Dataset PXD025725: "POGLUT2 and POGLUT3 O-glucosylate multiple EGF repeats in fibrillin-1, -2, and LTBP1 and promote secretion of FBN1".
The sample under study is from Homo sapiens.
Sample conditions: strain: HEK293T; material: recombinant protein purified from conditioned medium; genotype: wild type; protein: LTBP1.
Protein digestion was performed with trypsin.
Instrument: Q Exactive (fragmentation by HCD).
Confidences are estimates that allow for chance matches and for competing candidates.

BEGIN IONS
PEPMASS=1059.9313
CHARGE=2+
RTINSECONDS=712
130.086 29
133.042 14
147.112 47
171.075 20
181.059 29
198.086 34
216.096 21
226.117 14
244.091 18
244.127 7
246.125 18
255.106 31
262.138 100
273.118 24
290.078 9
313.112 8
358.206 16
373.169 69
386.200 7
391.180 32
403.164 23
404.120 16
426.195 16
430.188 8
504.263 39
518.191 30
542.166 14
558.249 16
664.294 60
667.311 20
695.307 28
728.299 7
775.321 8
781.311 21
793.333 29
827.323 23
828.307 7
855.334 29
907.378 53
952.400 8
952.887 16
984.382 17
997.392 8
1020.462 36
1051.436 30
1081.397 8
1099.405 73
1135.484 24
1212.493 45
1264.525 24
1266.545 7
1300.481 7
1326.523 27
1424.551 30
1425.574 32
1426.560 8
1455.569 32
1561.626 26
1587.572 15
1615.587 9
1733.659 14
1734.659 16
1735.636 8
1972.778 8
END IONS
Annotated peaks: [(147.11, "y1"), (262.14, "y2"), (391.18, "y3"), (504.26, "y4"), (664.29, "y5"), (793.33, "y6"), (907.38, "y7"), (1020.46, "y8"), (1135.48, "y9"), (1264.53, "y10"), (1424.55, "y11"), (1561.63, "y12"), (781.31, "y12++"), (1733.66, "y14"), (952.40, "y16++"), (216.10, "b2"), (273.12, "b3"), (386.20, "b4"), (558.25, "b6"), (695.31, "b7"), (855.33, "b8"), (984.38, "b9"), (1099.41, "b10"), (1212.49, "b11"), (1326.52, "b12"), (1455.57, "b13"), (728.30, "b13++"), (1615.59, "b14"), (1972.78, "b17"), (130.09, "y1-NH3"), (244.13, "y2-H2O"), (373.17, "y3-H2O"), (775.32, "y6-H2O"), (198.09, "b2-H2O"), (255.11, "b3-H2O"), (1081.40, "b10-H2O"), (358.21, "a4"), (667.31, "a7"), (244.09, "NE internal"), (290.08, "C[+57.0215]E internal"), (403.16, "EC[+57.0215]L internal"), (404.12, "NEC[+57.0215] internal"), (518.19, "C[+57.0215]EDI internal"), (542.17, "DHC[+57.0215]E internal"), (133.04, "Imm-C(cam)"), (1734.66, "y14 iso1")]
Likeliest peptide: [+57.0215]-ASGLGDHC[+57.0215]EDINEC[+57.0215]LEDK - likely
Neutral mass: 2117.848 Da